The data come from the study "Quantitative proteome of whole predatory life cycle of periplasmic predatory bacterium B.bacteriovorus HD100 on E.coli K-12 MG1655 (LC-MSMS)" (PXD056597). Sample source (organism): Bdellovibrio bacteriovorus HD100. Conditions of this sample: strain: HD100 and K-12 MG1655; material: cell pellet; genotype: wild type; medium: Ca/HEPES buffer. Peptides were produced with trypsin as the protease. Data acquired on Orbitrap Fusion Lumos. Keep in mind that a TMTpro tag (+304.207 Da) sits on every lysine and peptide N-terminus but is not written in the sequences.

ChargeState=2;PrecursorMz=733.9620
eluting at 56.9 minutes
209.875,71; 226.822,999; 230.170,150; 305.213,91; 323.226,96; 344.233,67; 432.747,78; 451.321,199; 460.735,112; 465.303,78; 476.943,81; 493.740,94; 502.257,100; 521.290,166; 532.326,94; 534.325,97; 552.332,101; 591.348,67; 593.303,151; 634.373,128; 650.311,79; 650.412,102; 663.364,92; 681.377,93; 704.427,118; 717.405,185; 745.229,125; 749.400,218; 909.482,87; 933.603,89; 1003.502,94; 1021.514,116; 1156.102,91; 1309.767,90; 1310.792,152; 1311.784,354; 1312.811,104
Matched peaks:
- y1 +K, 451.321
- y3 +AQ, 650.412
- y6 +GLL, 933.603
- b2 +TQ, 534.325
- b3 +G, 591.348
- b4 +L, 704.427
- intact tag, 305.213
Proposed sequence: TQGLLAQK (high)
Modified residues: only the fixed ones | Elemental formula: C53[13C]14H117N13[15N]4O18 | Calculated mass: 1465.9114 Da | Intensity explained: 15% | Source protein: Microtubule binding protein (Bd1167, Q6MNS1) | Taxon: Bdellovibrio bacteriovorus | Order not shown by the fragments: T1-Q2, A6-Q7